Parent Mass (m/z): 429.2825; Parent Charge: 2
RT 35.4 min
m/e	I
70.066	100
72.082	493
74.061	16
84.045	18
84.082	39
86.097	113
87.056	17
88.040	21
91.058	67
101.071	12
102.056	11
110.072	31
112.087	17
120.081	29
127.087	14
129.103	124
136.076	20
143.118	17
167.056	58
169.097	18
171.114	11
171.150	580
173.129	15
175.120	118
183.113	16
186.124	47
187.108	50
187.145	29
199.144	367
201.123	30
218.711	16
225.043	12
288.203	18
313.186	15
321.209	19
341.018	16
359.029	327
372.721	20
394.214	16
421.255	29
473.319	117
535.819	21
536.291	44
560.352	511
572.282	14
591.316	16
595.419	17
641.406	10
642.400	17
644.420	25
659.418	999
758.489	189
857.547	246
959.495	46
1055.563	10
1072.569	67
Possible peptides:
- VVVSGKLR - almost certain
PTMs: none
Theoretical neutral mass: 856.5494 Da
Matched intensity: 70%
Bond coverage: 6 of 7
From protein: Small ribosomal subunit protein uS3 (RPS3, P23396)
Taxon: Homo sapiens
Observed mass: 856.550 Da
Residues whose order the peaks leave open: G5-K6
Annotation: 659.418 is y6 | 171.150 is a2 | 560.352 is y5 | 72.082 is immonium V | 199.144 is b2 | 758.489 is y7 | 175.120 is y1 | 473.319 is y4 | 86.097 is immonium L/I | 187.108 is internal VS | 186.124 is internal GK | 84.082 is immonium K-NH3 | 321.209 is y6-H2O²⁺ | 288.203 is y2 | 169.097 is internal VS-H2O | 112.087 is immonium R-NH3 | 642.400 is y6-NH3 | 641.406 is y6-H2O

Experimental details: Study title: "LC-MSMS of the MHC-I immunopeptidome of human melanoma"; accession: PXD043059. Sample source (organism): Homo sapiens. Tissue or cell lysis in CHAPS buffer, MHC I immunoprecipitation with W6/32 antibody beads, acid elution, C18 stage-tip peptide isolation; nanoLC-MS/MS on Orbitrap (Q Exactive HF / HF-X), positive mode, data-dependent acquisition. Sample conditions: extract: MHC class I immunoprecipitated peptides. Data were acquired on peptides that had not been treated with a protease.